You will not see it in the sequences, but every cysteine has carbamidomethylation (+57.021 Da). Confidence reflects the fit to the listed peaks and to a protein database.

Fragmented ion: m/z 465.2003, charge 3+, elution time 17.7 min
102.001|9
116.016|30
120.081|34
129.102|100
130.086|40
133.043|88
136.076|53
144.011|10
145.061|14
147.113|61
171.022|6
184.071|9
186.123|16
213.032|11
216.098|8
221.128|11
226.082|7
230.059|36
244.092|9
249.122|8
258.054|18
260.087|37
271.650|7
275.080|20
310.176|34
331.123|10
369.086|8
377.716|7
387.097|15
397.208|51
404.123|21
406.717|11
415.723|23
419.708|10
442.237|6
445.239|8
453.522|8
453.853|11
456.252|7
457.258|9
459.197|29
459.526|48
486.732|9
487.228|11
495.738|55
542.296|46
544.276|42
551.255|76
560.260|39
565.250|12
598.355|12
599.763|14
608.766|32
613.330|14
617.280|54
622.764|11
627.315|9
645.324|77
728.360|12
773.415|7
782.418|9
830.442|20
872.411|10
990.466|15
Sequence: CNECGKTFSYK (0.99)
Modified residues: only the fixed ones | Measured neutral mass: 1392.579 Da
Matched peaks: 120.081 is Imm-F, 129.102 is y1-H2O, 130.086 is y1-NH3, 133.043 is a1, 136.076 is Imm-Y, 147.113 is y1, 186.123 is internal GK, 216.098 is internal NE-CO, 221.128 is internal TF-CO, 226.082 is internal NE-H2O, 244.092 is internal NE, 249.122 is internal TF, 258.054 is b2-NH3, 275.080 is b2, 310.176 is y2, 387.097 is b3-NH3, 397.208 is y3, 404.123 is b3, 406.717 is y7-H2O²⁺, 415.723 is y7²⁺, 459.197 is prec-H2O³⁺, 459.526 is prec-NH3³⁺, 486.732 is y8-H2O²⁺, 487.228 is y8-NH3²⁺, 495.738 is y8²⁺, 544.276 is y4, 551.255 is y9-H2O²⁺, 560.260 is y9²⁺, 608.766 is y10-NH3²⁺, 617.280 is y10²⁺, 627.315 is y5-H2O, 645.324 is y5, 773.415 is y6, 830.442 is y7, 990.466 is y8

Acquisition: Sample conditions: run type: standard; material: synthetic tryptic peptide pool. Mass spectrometer Orbitrap Fusion ETD, fragmentation HCD. The peptides are synthetic standards.